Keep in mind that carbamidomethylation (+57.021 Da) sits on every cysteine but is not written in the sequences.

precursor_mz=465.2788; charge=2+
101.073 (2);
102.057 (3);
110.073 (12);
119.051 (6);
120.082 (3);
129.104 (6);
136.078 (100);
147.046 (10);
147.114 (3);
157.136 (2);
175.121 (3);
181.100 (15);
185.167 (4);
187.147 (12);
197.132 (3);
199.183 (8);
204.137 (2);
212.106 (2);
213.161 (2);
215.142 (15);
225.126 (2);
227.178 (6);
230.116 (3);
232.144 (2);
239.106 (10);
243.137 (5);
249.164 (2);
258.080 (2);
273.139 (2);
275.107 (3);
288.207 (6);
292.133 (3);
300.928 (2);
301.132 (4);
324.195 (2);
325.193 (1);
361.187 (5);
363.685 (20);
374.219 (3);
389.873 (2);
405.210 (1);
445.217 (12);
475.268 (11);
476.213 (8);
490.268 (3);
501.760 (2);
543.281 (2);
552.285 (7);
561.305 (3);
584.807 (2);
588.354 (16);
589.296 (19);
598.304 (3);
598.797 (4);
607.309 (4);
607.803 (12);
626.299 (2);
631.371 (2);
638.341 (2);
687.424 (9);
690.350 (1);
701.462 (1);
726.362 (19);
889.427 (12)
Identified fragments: 175.121: y1 +R, 374.219: y3 +QA, 475.268: y4 +T, 588.354: y5 +L, 687.424: y6 +V, 243.137: b2 +EL, 225.126: b2-18, 324.195: b3-18, 102.057: a1, 215.142: a2, 101.073: Q immonium
Likeliest peptide: ELVLTQAR
Confidence: 55%
Close rivals: ELVIGDRK (prob. 45%)
Another sequence also explains some of the peaks.
Observed mass: 928.543 Da
Likely also present: YQTLYHLDRGE, charge 3, m/z 465.57; its peaks: 292.133: b2, 361.187: y3, 476.213: y4, 726.362: y6, 889.427: y7

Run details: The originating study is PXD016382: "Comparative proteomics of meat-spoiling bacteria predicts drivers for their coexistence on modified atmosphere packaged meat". The sample: material: bacterial cells; medium: meat simulation medium; time: exponential growth phase. The proteins underwent trypsin digestion. The instrument was Q Exactive HF-X, and the fragmentation method was HCD.